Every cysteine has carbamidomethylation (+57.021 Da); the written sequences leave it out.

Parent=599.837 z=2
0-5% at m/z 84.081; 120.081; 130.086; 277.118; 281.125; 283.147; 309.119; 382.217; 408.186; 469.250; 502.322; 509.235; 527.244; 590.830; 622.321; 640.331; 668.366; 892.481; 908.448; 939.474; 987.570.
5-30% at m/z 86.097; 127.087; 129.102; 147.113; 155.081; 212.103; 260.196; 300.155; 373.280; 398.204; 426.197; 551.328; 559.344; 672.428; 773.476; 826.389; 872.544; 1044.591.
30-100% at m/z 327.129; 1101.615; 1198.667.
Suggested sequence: PGGDVTIGELLK [high]
Molecular formula: C53H91N13O18 | Calculated mass: 1197.6605 Da | Share of listed intensity explained: 93% | Precursor neutral mass: 1197.659 Da | Residues the ladder does not order: none
Matched peaks: y1 +K 147.113, y2 +L 260.196, y3 +L 373.280, y4 +E 502.322, y5 +G 559.344, y6 +I 672.428, y7 +T 773.476, y8 +V 872.544, y9 +D 987.570, y10 +G 1044.591, y11 +G 1101.615, b2 +PG 155.081, b3 +G 212.103, b4 +D 327.129, b5 +V 426.197, b6 +T 527.244, b7 +I 640.331, b9 +GE 826.389, b10 +L 939.474, y1-H2O 129.102, y1-NH3 130.086, b4-H2O 309.119, b5-H2O 408.186, b6-H2O 509.235, b7-H2O 622.321, a2 127.087, a5 398.204, parent-H2O^2 590.830, parent 1198.667, int IGE 300.155, imm. K-NH3 84.081, imm. L/I 86.097

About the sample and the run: Material from Arabidopsis thaliana was analysed. Proximity labeling (TurboID) was used to identify proteins near the glutaredoxin-like protein ROXY9/CEPD in Arabidopsis roots, to understand how CEPDs activate nitrogen starvation response genes through TGA1/TGA4 transcription factors. Roots from UBQ10:HA2-TurboID-ROXY9 lines (cepd quadruple mutant background) and a UBQ10:HA2-TurboID control line, grown under full-nutrition or full-to-low nitrogen transfer regimes, were biotin-labeled in 4 independent experiments. Sample details: strain: Col-0; material: root; treatment: biotin 150 µM, 1 h; extract: streptavidin pull-down of biotinylated proteins. Protease for the digest: trypsin. Mass spectrometer used: Q Exactive HF. The software merged each recognised isotope cluster into one peak at charge 1.